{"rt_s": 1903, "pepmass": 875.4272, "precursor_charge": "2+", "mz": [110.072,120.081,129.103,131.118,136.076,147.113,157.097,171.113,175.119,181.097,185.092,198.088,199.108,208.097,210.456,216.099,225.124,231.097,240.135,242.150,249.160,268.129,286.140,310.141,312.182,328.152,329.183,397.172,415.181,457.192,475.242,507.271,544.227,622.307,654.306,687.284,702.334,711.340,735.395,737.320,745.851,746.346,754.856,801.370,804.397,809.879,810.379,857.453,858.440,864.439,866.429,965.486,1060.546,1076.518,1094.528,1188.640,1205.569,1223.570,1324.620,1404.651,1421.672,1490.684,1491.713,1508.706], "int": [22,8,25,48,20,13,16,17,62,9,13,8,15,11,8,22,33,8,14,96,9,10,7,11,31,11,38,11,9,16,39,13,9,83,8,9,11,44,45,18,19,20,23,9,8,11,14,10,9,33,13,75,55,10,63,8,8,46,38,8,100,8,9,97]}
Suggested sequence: IQSPTEETEIFYHR
How sure: almost certain
Calculated mass: 1748.8370 Da
Error: +1.6 ppm
Matched intensity: 82%
Bond coverage: 12 of 13
Taxon: Homo sapiens
Residues the ladder does not order: I1-Q2
What each peak is: H immonium (110.072), F immonium (120.081), Y immonium (136.076), internal-SP-CO (157.097), internal-PT-CO (171.113), y(1)+ (175.119), internal-PT-H2O (181.097), internal-SP (185.092), internal-QS-H2O (198.088), internal-PT (199.108), internal-QS (216.099), b(2)-NH3+ (225.124), internal-TE (231.097), b(2)+ (242.150), internal-SPT-H2O (268.129), internal-SPT (286.140), internal-PTE-H2O (310.141), y(2)+ (312.182), internal-PTE (328.152), b(3)+ (329.183), internal-SPTE (415.181), internal-PTEE (457.192), y(3)+ (475.242), y(4)+ (622.307), y(10)-NH3++ (654.306), internal-PTEETE (687.284), y(11)-H2O++ (702.334), y(11)++ (711.340), y(5)+ (735.395), y(12)-H2O++ (745.851), y(12)-NH3++ (746.346), y(12)++ (754.856), y(13)-H2O++ (809.879), y(13)-NH3++ (810.379), y(6)+ (864.439), prec-H2O++ (866.429), y(7)+ (965.486), y(8)-H2O+ (1076.518), y(8)+ (1094.528), y(9)-H2O+ (1205.569), y(9)+ (1223.570), y(10)+ (1324.620), y(11)-NH3+ (1404.651), y(11)+ (1421.672), y(12)-H2O+ (1490.684), y(12)+ (1508.706)

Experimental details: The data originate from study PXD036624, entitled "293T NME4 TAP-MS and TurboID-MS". The sample under study is from Homo sapiens. Experimental condition: strain: HEK293T; material: cells; treatment: bait: NME4. The digesting enzyme was trypsin. Which instrument and fragmentation? Q Exactive HF and HCD.